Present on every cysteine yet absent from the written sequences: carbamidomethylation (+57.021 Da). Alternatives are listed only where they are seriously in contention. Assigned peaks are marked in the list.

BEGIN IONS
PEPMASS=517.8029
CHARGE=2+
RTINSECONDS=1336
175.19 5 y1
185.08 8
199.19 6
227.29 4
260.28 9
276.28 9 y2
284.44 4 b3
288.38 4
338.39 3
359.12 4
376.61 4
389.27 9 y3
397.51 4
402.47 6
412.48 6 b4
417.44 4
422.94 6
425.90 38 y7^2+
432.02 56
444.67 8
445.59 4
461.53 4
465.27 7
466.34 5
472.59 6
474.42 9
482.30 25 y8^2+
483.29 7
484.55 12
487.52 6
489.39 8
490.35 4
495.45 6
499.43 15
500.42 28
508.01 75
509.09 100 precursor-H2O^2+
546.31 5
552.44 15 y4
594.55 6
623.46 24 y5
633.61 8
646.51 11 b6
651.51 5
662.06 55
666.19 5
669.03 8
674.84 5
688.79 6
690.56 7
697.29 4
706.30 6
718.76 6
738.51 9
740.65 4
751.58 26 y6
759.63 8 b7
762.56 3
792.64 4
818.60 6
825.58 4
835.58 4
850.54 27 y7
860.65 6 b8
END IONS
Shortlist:
1) AIVQAYLTR	99%
Chemical formula: C47H79N13O13
Calculated mass: 1033.5920 Da
Explained intensity: 39%
Bond coverage: 8 of 8
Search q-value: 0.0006
Precursor neutral mass: 1033.591 Da
Order taken from the database: none

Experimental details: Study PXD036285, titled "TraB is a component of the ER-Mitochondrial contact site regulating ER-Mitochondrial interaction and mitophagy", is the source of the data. In terms of species, the sample is from Arabidopsis thaliana. Arabidopsis PSB-D cell culture expressing VAP27-1-GSrhino; tandem affinity purification with digitonin or Triton X-100, trypsin digestion, LC-MS/MS on LTQ Orbitrap Velos, label-free. Experimental condition: material: cell suspension culture; strain: PSB-D. Enzyme used for proteolysis: trypsin. Instrument: LTQ Orbitrap Velos. Fragment m/z values are accurate only to about 0.5.